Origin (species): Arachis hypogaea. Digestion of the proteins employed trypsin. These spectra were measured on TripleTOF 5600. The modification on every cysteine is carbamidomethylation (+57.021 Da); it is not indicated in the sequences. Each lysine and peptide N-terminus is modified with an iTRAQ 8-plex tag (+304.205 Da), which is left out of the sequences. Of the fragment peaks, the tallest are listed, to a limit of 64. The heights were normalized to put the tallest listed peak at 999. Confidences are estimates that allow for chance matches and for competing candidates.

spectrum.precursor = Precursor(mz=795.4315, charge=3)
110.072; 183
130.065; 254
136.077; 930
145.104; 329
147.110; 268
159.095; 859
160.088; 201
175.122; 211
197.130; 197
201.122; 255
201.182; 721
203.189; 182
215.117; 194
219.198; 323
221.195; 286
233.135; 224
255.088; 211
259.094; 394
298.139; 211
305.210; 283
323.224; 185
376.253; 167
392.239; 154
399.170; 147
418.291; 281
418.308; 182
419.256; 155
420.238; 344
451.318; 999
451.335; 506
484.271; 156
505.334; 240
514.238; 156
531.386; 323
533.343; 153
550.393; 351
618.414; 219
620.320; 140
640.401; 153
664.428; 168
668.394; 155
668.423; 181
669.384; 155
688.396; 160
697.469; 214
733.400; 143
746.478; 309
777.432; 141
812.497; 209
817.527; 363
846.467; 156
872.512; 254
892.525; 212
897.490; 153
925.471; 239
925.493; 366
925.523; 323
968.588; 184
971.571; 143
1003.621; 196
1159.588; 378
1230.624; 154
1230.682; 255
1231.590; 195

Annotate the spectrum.
451.318 (y(1) +K); 550.393 (y(2) +V); 812.497 (y(4) +DF); 968.588 (y(6) +GV); 392.239 (b(1) +S); 505.334 (b(2) +L); 668.394 (b(3) +Y); 925.493 (b(5) +EQ); 1159.588 (b(7) +YA); 1230.624 (b(8) +A); 640.401 (a(3)); 136.077 (imm Y); 159.095 (imm W); 305.210 (intact tag)

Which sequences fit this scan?
#1 SLYEQYAAWGVDFVK - confident